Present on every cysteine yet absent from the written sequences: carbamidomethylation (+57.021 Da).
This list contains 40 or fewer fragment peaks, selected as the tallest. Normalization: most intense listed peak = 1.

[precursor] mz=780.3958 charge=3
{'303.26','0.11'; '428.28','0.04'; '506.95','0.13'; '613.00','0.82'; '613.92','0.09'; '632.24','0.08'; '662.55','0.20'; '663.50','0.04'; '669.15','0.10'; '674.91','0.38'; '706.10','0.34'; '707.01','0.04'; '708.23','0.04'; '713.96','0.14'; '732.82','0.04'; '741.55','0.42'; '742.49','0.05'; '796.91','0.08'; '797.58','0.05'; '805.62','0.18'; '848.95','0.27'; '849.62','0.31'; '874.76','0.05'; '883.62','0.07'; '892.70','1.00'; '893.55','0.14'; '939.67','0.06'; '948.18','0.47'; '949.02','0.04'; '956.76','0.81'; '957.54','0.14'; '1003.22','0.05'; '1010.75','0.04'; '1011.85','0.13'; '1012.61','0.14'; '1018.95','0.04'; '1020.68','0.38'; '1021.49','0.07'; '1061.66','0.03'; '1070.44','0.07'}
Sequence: LSVQQSSQASVPDSHRLSEQR
Confidence in the match: secure, 99%
Molecular formula: C95H159N33O36 | Precursor mass error: +1.3 ppm | Neutral mass: 2338.166 Da | Order not shown by the fragments: L1-S2, P12-D13, S14-E19, Q20-R21
Fragment ions: 892.70 = y16^2; 613.00 = y10^2; 956.76 = y17^2; 741.55 = y13^2; 1020.68 = y18^2; 706.10 = y12^2; 848.95 = y15^2; 662.55 = y11^2; 805.62 = y14^2; 1012.61 = y8; 713.96 = y19^3; 1011.85 = y18-H2O^2 or y18-NH3^2; 506.95 = y8^2; 303.26 = y2; 1070.44 = y19^2; 883.62 = y16-H2O^2; 1018.95 = b19^2; 428.28 = b4

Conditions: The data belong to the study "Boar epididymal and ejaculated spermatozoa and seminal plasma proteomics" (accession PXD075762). The sample was taken from Sus scrofa domesticus. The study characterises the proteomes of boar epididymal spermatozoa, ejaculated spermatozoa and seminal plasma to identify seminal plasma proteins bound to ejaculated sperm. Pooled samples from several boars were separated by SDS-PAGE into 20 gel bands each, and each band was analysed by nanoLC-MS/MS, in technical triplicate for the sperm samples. Enzyme used for proteolysis: trypsin. Precursors were fragmented using CID; instrument: LTQ Orbitrap Velos. Fragment masses are of low resolution, good to about 0.5 m/z.